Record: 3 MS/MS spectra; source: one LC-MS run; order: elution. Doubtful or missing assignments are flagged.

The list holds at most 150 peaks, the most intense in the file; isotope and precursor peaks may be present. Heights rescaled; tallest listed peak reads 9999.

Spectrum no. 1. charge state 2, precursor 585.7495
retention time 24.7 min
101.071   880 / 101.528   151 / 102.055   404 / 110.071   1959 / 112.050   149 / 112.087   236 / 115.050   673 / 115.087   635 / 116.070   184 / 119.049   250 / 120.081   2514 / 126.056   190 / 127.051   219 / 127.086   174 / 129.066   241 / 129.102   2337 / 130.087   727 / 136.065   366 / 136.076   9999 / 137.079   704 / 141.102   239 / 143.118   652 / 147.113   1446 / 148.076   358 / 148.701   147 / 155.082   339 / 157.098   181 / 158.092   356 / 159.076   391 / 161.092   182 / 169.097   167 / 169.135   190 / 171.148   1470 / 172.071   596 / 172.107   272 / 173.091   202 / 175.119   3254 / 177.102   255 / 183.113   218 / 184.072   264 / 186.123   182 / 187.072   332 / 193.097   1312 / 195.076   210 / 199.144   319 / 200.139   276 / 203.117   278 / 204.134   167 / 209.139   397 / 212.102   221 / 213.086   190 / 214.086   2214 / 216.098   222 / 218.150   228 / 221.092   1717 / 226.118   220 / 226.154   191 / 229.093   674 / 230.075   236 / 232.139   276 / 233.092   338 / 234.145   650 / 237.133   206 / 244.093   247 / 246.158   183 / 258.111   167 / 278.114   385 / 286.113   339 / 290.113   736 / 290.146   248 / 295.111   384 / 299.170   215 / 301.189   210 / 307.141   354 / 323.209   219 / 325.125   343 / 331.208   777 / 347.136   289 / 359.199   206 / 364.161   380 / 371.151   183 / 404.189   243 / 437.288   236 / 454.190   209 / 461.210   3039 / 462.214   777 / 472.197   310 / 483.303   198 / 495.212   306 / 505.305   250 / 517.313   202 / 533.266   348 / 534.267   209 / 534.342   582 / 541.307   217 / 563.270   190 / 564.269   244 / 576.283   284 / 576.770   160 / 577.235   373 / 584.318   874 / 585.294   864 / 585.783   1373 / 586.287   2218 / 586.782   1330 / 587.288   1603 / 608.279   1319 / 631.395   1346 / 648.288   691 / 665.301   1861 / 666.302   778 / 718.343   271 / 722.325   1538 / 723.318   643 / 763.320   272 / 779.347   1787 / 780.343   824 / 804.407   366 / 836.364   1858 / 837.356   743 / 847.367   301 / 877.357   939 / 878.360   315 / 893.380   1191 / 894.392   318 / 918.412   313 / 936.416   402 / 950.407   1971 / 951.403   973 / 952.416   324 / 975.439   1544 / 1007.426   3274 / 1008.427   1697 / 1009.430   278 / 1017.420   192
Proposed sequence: [+57.0215]-YGGGGGGFGGGDR (more likely than not)
Ion assignments: 136.08 imm Y, 175.12 y1, 461.21 y5, 120.08 imm F, 950.41 y12, 665.30 y7, 836.36 y10, 779.35 y9, 221.09 b1, 722.33 y8, 608.28 y6, 193.10 a1, 893.38 y11, 951.40 y12 isotope, 780.34 y9 isotope, 666.30 y7 isotope, 462.21 y5 isotope, 137.08 imm Y isotope, 229.09 GGGG internal, 115.05 GG internal, 172.07 GGG internal, 278.11 b2, 577.24 precursor-NH3²⁺, 158.09 y1-NH3, 307.14 a3, 290.15 y2, 404.19 y4, 112.09 imm R-NH3

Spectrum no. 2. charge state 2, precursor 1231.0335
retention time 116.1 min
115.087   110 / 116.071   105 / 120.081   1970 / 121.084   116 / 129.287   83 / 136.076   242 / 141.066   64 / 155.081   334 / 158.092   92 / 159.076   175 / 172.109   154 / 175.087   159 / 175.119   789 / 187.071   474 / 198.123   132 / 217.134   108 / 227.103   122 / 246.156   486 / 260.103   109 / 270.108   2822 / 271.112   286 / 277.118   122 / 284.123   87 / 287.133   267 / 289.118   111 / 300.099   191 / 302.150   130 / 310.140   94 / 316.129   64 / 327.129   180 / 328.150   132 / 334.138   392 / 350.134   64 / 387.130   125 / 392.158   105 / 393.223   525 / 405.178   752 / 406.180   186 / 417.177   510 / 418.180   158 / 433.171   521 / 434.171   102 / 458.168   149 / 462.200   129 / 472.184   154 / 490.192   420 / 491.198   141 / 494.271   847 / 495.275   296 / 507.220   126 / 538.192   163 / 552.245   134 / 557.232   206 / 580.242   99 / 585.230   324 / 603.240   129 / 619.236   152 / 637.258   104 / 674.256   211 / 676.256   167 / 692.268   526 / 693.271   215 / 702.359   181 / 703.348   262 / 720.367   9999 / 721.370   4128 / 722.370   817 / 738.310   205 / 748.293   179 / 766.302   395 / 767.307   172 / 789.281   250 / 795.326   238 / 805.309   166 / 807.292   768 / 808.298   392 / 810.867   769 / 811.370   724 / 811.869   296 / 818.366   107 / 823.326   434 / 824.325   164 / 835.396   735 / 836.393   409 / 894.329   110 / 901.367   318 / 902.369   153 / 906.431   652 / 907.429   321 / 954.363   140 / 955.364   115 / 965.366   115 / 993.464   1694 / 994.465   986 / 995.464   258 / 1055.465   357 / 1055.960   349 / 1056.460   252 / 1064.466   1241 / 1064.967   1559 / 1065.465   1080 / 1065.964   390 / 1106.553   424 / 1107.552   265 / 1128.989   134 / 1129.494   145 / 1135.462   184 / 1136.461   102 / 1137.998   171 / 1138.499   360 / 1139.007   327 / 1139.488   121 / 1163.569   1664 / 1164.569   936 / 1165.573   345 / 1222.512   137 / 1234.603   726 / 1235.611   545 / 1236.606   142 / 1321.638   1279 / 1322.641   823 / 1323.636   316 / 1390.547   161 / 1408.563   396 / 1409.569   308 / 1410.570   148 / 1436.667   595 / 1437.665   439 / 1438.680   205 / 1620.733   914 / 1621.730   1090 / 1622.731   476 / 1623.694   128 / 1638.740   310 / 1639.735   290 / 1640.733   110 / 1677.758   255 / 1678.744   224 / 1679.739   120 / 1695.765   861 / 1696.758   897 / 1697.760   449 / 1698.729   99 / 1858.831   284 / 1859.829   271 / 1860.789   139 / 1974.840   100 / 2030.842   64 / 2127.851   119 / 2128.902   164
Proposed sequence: GEFPGDYGW[+15.9949]DSAGLSADPETFAR (highly likely)
Ion assignments: 720.37 y6, 721.37 y6 isotope, 270.11 PGD internal, 120.08 imm F, 993.46 y9, 1163.57 y11, 1064.97 y20²⁺ isotope, 1321.64 y13, 1064.47 y20²⁺, 1621.73 y15-H2O isotope, 1065.47 y20²⁺ 2nd isotope, 994.47 y9 isotope, 1164.57 y11 isotope, 1620.73 y15-H2O, 1696.76 y16 isotope, 1695.77 y16, 494.27 y4, 1322.64 y13 isotope, 722.37 y6 2nd isotope, 175.12 y1, 810.87 y15-H2O²⁺, 835.40 y7, 1234.60 y12, 811.37 y15-H2O²⁺ isotope, 906.43 y8, 1436.67 y14, 1235.61 y12 isotope, 692.27 PGDYGW[+15.9949] internal, 393.22 y3, 433.17 PGDY internal, 417.18 FPGD internal, 246.16 y2, 1622.73 y15-H2O 2nd isotope, 187.07 b2, 1697.76 y16 2nd isotope, 1437.67 y14 isotope, 823.33 b8, 1106.55 y10, 490.19 PGDYG internal, 836.39 y7 isotope, 766.30 b7, 334.14 b3, 1065.96 y20²⁺ 3rd isotope, 1138.50 y21²⁺ isotope, 1055.47 y20-H2O²⁺, 1055.96 y20-H2O²⁺ isotope, 1165.57 y11 2nd isotope, 155.08 PG internal, 1139.01 y21²⁺ 2nd isotope, 585.23 b6-H2O, 907.43 y8 isotope, 1323.64 y13 2nd isotope, 1638.74 y15, 811.87 y15-H2O²⁺ 2nd isotope, 495.28 y4 isotope, 1639.74 y15 isotope, 271.11 PGD internal isotope, 1858.83 y17, 1859.83 y17 isotope, 1107.55 y10 isotope, 995.46 y9 2nd isotope, 1677.76 y16-H2O, 1056.46 y20-H2O²⁺ 2nd isotope, 136.08 imm Y, 795.33 a8, 693.27 PGDYGW[+15.9949] internal isotope, 738.31 a7, 1438.68 y14 2nd isotope, 702.36 y6-H2O, 748.29 b7-H2O, 159.08 a2, 767.31 b7 isotope, 1138.00 y21²⁺, 805.31 b8-H2O, 824.33 b8 isotope, 538.19 DYGW[+15.9949] internal, 418.18 FPGD internal isotope, 1129.49 y21-H2O²⁺ isotope, 1236.61 y12 2nd isotope, 491.20 PGDYG internal isotope, 1222.51 precursor-NH3²⁺, 1128.99 y21-H2O²⁺, 328.15 PET internal, 302.15 FPG internal, 603.24 b6, 227.10 PE internal, 277.12 EF internal, 121.08 imm F isotope, 1640.73 y15 2nd isotope, 260.10 GW[+15.9949] internal, 818.37 y7-NH3, 434.17 PGDY internal isotope, 310.14 PET-H2O internal, 158.09 y1-NH3, 284.12 ADP internal, 316.13 b3-H2O

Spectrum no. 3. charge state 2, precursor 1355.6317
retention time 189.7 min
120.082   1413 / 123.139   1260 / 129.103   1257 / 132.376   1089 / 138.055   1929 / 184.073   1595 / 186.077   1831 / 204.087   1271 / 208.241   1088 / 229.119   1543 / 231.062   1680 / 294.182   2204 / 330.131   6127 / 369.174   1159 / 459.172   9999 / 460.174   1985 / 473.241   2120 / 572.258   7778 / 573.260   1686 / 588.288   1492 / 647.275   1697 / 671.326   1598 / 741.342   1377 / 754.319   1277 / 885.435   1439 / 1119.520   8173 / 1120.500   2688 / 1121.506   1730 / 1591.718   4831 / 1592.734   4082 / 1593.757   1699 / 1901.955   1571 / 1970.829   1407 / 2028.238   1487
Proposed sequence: DDVEIVAFNDPFIDPEYAAYMFK with an M+1 precursor (highly likely)
Ion assignments: 459.17 b4, 1119.52 y9, 572.26 b5, 330.13 b3, 294.18 y2, 473.24 DPFI internal, 460.17 b4 isotope, 573.26 b5 isotope, 231.06 b2, 671.33 b6, 229.12 VE internal, 588.29 y4, 120.08 imm F, 129.10 y1-H2O

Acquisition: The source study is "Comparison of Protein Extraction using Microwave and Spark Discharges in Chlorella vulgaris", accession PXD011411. The sample was prepared from Chlorella vulgaris. The sample: material: whole cells; treatment: spark discharge; extract: pellet; time: directly processed. Digestion was done with trypsin. Setup: Q Exactive, HCD.